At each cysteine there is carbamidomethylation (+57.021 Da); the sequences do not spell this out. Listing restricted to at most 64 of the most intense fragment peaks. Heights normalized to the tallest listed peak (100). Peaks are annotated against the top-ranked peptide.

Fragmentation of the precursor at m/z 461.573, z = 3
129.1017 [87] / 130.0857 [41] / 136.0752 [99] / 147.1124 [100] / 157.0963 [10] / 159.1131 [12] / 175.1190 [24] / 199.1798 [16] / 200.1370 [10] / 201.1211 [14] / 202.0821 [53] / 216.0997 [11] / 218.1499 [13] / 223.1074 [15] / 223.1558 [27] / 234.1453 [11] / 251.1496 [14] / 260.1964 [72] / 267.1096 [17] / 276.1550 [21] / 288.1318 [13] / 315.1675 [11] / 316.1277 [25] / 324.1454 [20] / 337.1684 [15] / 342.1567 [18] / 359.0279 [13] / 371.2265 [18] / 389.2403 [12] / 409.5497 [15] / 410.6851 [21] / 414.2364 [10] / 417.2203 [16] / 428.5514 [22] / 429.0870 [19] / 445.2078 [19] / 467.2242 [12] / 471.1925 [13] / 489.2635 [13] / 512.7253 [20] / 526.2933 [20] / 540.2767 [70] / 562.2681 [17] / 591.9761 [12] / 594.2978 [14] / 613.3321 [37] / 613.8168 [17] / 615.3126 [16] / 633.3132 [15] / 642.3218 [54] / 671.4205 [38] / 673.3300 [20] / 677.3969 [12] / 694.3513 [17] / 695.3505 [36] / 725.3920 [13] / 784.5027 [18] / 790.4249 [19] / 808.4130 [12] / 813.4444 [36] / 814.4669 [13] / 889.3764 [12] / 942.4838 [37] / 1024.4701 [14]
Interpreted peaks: y1 +K (147.1124); y2 +L (260.1964); y3 +E (389.2403); y4 +H (526.2933); y5 +S (613.3321); y7 +SL (813.4444); y8 +E (942.4838); y9++ +H (540.2767); y10++ +F (613.8168); y11++ +G (642.3218); y11+++ (428.5514); b2 +VG (157.0963); b10++ (562.2681); y1-NH3 (130.0857); y3-H2O (371.2265); y11-H2O++ (633.3132); a2 (129.1017); int(SL) (201.1211); int(HE) (267.1096); int(GFH) (342.1567); int(HESL) (467.2242)
Best candidate: VGFHESLSHELK [almost certain]
Share of listed intensity explained: 46%
Bonds covered: 10 of 11
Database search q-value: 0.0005
Source protein: Retinol dehydrogenase 10 (RDH10, Q8IZV5)
Termini: one end was not made by the enzyme
Order not fixed by the main ion series: S6-L7

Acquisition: Sample organism: Homo sapiens. Sample details: material: retinal pigment epithelium, organelle-enriched fraction; clinical group: early AMD (Minnesota Grading System stage 2). The peptides result from digestion with trypsin. Measurements were performed with Orbitrap Fusion Lumos as the instrument.